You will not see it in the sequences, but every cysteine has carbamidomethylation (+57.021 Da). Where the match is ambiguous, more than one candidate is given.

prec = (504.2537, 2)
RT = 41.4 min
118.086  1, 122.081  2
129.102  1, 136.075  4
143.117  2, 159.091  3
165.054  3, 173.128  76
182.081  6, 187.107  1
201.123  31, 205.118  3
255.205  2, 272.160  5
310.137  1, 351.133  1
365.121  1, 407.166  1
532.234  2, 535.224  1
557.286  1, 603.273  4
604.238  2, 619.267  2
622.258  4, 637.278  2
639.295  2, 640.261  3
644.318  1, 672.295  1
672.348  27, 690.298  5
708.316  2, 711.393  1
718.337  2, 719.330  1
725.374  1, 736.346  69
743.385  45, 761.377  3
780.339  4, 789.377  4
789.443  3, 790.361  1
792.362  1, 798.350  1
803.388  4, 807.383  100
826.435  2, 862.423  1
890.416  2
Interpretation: SIAPRM(ox)MSV
P(correct): 0.95
Other candidates: -
Formula: C41H74N12O13S2
Bonds covered: 6 of 8
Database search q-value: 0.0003
From protein: DNA-directed RNA polymerase II subunit RPB2 (POLR2B, P30876)
Residues: 1166-1174
Observed mass: 1006.493 Da
Order not shown by the fragments: S1-I2, R5-M6
Assignments:
118.086: y_1
205.118: y_2
639.295: y_5
736.346: y_6
807.383: y_7
201.123: b_2
272.160: b_3
672.348: b_6
803.388: b_7
890.416: b_8
187.107: y_2-H2O
718.337: y_6-H2O
743.385: y_7-CH4SO
789.377: y_7-H2O
790.361: y_7-NH3
173.128: a_2
862.423: a_8
532.234: int(PRM(ox)M)
619.267: int(PRM(ox)MS)

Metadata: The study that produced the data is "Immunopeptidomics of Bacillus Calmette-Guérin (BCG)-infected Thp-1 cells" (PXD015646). Sample details: organism: Homo sapiens infected with Mycobacterium bovis BCG; strain: THP-1; material: macrophage-like cells (PMA-differentiated); treatment: infection with BCG-GFP; extract: HLA class I-bound peptides (W6/32 immunoprecipitation); fraction: pooled odd HPLC fractions. No protease step here; the peptides were measured undigested. Instrument = Orbitrap Fusion Lumos.